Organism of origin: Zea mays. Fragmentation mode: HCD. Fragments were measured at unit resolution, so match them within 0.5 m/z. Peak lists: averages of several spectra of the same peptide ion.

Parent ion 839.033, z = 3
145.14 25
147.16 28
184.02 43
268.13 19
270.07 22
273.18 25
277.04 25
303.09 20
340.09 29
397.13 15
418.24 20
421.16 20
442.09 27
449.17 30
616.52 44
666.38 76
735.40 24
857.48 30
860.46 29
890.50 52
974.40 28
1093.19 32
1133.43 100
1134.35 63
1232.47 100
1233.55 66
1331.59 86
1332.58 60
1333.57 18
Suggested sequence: GSGEEEFYDAVVVC[Carbamidomethyl]NGHYTEPR
Assignment confidence: 0.90
Chemical formula: C108H155N29O39S
Theoretical neutral mass: 2514.0758 Da
Intensity explained: 67%
Bond coverage: 7 of 21
Interpreted peaks:
mz,ion
145.14,b2
184.02,b3-H2O
303.09,a4
442.09,b5-H2O
666.38,y11(2+)
857.48,b16(2+)
890.50,y15(2+)
1093.19,y18(2+)
1133.43,y9
1134.35,y9 isotope
1232.47,y10
1233.55,y10 isotope
1331.59,y11
1332.58,y11 isotope